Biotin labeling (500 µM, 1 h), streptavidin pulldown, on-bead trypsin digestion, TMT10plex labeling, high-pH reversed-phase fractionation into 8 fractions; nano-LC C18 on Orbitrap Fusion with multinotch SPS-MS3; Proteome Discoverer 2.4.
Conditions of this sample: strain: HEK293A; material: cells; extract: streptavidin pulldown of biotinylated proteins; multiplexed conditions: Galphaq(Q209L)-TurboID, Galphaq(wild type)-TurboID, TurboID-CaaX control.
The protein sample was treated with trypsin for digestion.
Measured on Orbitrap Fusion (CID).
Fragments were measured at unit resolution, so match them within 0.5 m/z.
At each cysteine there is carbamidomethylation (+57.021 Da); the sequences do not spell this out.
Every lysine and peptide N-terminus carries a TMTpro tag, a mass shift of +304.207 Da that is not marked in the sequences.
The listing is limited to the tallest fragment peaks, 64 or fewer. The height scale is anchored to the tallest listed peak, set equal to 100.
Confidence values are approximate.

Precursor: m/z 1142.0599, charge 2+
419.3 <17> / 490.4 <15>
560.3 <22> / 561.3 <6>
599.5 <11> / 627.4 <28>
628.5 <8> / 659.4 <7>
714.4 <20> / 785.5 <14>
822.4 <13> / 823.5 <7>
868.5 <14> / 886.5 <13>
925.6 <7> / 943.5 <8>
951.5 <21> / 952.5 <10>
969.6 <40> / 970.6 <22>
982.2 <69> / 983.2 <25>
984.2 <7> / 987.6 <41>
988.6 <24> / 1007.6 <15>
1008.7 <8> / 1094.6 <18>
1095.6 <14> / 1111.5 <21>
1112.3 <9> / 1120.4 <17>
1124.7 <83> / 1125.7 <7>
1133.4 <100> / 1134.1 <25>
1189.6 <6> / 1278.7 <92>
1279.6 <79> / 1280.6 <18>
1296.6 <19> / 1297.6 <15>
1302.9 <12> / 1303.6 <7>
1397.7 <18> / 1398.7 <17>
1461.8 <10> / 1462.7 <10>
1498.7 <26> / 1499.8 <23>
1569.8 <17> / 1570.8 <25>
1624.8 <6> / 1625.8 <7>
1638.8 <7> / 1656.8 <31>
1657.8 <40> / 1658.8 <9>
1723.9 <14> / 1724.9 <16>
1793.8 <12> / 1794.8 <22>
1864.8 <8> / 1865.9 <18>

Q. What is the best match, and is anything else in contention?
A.
- NAHSATTW[Oxidation]SGQYVGGAEAR (90%)

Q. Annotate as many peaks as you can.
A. 419.3 (b1); 490.4 (b2); 560.3 (y6); 561.3 (y6+i); 599.5 (a3); 627.4 (b3); 628.5 (b3+i); 659.4 (y7); 714.4 (b4); 785.5 (b5); 822.4 (y8); 823.5 (y8+i); 868.5 (b6-H2O); 886.5 (b6); 969.6 (b7-H2O); 987.6 (b7); 988.6 (b7+i); 1007.6 (y10); 1008.7 (y10+i); 1094.6 (y11); 1095.6 (y11+i); 1133.4 (p-H2O^2); 1189.6 (b8); 1296.6 (y12); 1297.6 (y12+i); 1397.7 (y13); 1398.7 (y13+i); 1461.8 (b11); 1462.7 (b11+i); 1498.7 (y14); 1499.8 (y14+i); 1569.8 (y15); 1624.8 (b12); 1625.8 (b12+i); 1638.8 (y16-H2O); 1656.8 (y16); 1657.8 (y16+i); 1723.9 (b13); 1724.9 (b13+i); 1793.8 (y17); 1864.8 (y18)

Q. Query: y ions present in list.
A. y6, y7, y8, y10, y11, y12, y13, y14, y15, y16, y17 and y18.

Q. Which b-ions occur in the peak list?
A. b1, b2, b3, b4, b5, b6, b7, b8, b11, b12 and b13.

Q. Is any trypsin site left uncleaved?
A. No, none.